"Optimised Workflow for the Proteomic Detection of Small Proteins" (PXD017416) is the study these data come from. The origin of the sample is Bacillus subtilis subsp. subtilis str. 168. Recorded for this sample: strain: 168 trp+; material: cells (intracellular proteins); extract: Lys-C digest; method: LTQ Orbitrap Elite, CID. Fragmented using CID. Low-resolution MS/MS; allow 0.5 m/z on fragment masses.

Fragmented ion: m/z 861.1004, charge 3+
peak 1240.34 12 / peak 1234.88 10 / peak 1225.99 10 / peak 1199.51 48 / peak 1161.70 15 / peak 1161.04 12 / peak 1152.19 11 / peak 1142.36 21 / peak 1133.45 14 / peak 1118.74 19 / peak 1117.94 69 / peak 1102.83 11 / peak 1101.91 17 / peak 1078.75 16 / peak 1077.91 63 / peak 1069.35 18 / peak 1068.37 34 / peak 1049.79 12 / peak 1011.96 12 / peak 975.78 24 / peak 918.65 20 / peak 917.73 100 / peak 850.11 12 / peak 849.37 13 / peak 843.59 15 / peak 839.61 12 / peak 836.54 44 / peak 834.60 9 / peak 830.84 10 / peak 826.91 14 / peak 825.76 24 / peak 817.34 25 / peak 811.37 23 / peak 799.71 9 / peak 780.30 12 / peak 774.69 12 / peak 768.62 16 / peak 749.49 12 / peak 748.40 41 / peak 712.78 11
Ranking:
1) LANEGFYDGLTFHRVIPGFVSQGG (fairly high)
Precursor error: +1.3 ppm
Explained intensity: 54%
Backbone bonds with an ion: 10 of 23
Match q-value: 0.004
Source protein: Peptidyl-prolyl cis-trans isomerase B (ppiB, P35137)
Residues: 33-56
Labelled peaks: 748.40 y8 | 749.49 y8 M+1 | 836.54 y16^2 | 917.73 b16^2 | 975.78 y18^2 | 1068.37 b19^2 | 1077.91 y20^2 | 1117.94 b20^2 | 1142.36 y21^2 | 1161.04 b21^2 | 1199.51 y22^2 | 1234.88 y23^2